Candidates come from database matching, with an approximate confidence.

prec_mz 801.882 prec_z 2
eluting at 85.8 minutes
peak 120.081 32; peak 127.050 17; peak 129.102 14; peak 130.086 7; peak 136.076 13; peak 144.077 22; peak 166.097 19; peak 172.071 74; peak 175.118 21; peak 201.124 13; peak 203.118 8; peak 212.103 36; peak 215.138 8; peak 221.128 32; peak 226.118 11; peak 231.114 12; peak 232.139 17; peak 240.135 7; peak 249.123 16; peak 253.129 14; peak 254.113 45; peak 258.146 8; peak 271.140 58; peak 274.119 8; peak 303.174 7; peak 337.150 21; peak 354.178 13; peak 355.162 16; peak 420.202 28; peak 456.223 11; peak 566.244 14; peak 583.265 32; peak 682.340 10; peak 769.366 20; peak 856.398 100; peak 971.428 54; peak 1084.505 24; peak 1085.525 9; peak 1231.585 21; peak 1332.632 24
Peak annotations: y1+ +R = 175.118, y2+ +G = 232.139, y4+ +GM = 420.202, y5+ +Y = 583.265, y6+ +V = 682.340, y7+ +S = 769.366, y8+ +S = 856.398, y9+ +D = 971.428, y10+ +L = 1084.505, y11+ +F = 1231.585, y12+ +T = 1332.632, b2+ +NG = 172.071, b3+ +V = 271.140, y5-NH3+ = 566.244, b3-H2O+ = 253.129, b3-NH3+ = 254.113, b4-H2O+ = 354.178, b4-NH3+ = 355.162, a2+ = 144.077, int VT = 201.124, int TF-CO = 221.128, int TF-H2O = 231.114, int GVT-H2O = 240.135, int TF = 249.123, int GVT = 258.146, F immonium = 120.081, Y immonium = 136.076
Top candidate: NGVTFLDSSVYGMGR
Confidence: 99%
Formula: C69H107N19O23S; Calculated mass: 1601.7508 Da; Explained intensity: 81%; Bonds covered: 12 of 14; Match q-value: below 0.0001; From protein: HMGL-like family protein (BG04_4046, A0A0B6ALK5); Protein positions: 214-228; Species: Priestia megaterium; Observed mass: 1601.749 Da

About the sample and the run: The sample was prepared from Priestia megaterium NBRC 15308 = ATCC 14581. The proteins underwent trypsin digestion. MS/MS acquired on Q Exactive.